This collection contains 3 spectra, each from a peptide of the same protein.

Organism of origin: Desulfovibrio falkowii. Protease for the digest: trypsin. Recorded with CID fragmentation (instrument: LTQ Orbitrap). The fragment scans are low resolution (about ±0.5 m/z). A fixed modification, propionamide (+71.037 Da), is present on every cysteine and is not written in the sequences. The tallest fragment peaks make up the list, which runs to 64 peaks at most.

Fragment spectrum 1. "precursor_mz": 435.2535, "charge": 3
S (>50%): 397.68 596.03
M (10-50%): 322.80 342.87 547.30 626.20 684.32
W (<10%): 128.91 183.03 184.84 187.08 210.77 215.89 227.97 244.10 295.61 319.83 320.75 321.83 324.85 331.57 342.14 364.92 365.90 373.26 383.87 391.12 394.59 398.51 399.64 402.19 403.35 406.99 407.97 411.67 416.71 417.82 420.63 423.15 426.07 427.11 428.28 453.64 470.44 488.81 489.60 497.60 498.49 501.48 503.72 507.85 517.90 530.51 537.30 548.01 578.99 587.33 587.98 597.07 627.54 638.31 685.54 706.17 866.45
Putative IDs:
  LPVQVEHVNLR | 0.99
Ions assigned: 402.19: y3 +NLR, 638.31: y5 +HV, 319.83: y5++, 866.45: y7 +VE, 547.30: y9++ +VQ, 596.03: y10++ +P, 397.68: y10+++, 537.30: b5, 403.35: y3 13C

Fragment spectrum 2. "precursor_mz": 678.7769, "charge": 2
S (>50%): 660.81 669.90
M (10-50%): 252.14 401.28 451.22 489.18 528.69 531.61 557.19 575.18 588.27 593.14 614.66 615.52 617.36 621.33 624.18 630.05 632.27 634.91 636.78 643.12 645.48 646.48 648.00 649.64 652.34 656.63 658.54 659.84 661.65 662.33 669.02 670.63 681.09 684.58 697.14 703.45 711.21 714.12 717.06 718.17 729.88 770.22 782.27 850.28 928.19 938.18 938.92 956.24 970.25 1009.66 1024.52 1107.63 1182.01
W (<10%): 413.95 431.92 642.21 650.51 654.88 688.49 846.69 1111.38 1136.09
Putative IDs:
  CGTCFGACPER | 0.99
Ions assigned: 401.28: y3 +PER, 575.18: y4 +C, 646.48: y5 +A, 703.45: y6 +G, 850.28: y7 +F, 1024.52: y8 +C, 711.21: b6, 782.27: b7 +A, 956.24: b8 +C, 489.18: b4-H2O, 669.90: parent-H2O++

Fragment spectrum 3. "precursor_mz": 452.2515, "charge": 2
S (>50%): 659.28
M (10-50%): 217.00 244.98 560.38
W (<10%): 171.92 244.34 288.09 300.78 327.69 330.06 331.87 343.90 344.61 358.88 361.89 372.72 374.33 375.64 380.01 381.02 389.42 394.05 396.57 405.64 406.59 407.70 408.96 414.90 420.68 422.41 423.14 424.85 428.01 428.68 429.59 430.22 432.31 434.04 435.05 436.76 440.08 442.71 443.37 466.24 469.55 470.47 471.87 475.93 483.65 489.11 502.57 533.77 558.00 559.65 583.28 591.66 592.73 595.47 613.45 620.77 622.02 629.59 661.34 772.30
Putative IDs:
  MLVADQVK | 0.98
Ions assigned: 489.11: y4, 560.38: y5 +A, 659.28: y6 +V, 330.06: y6++, 772.30: y7 +L, 244.98: b2 +ML, 217.00: a2

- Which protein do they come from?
  Hydrogenase iron-sulfur subunit (Defa_00590, A0ABQ0E4F5).

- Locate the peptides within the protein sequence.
  LPVQVEHVNLR (79-89), MLVADQVK (285-292), CGTCFGACPER (582-592).

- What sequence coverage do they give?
  The coverage comes to 30 of 756 residues, or 4%.